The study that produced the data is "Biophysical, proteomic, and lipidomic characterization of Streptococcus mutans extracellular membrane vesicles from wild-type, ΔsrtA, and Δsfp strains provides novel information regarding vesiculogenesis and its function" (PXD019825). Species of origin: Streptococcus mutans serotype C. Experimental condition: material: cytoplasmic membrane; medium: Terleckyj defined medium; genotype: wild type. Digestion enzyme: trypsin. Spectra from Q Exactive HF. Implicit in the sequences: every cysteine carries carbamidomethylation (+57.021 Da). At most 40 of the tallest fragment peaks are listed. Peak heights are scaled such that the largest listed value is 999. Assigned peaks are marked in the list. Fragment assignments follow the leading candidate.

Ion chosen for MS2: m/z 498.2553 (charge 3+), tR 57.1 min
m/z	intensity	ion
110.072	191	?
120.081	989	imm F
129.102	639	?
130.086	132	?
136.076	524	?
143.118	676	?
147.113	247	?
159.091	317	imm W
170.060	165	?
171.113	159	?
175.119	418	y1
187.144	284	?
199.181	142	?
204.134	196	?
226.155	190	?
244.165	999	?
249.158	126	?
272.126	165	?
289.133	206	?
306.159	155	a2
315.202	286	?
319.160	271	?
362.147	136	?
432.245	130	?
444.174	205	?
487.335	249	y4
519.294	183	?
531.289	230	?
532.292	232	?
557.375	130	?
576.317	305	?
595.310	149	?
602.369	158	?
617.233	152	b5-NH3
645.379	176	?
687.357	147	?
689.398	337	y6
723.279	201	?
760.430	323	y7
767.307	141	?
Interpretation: WFGQDVASN(deam)AIKR
Match confidence: fairly high, 90%
Other possibilities: nothing close
Mods: deamidation on N9; Elemental formula: C67H101N19O20; Mass error: -2.0 ppm; Intensity explained: 27%; Backbone bonds with an ion: 4 of 12; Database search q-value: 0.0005; Organism: Streptococcus mutans; Observed mass: 1491.744 Da; Residues whose order the peaks leave open: W1-V6, S8-N9, A10-K12